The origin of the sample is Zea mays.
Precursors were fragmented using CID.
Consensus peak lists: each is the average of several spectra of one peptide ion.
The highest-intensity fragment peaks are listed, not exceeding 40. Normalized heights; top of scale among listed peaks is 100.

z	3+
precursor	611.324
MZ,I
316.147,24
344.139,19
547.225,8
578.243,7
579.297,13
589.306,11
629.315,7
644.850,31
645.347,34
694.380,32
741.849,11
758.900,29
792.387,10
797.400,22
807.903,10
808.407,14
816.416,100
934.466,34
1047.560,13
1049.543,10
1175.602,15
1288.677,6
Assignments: 816.416 y13²⁺; 645.347 y10²⁺ M+1; 934.466 y7; 694.380 y11²⁺; 644.850 y10²⁺; 758.900 y12²⁺; 316.147 b3; 797.400 y6; 344.139 internal-DEV; 1175.602 y9; 808.407 y13-NH3²⁺ M+1; 579.297 y9-H2O²⁺; 1047.560 y8; 807.903 y13-NH3²⁺; 547.225 internal-HDFF; 1288.677 y10
Peptide matches:
- SIDEVIQIHDFFLQK (prob. 99%)
Matched intensity: 88% | Backbone bonds with an ion: 8 of 14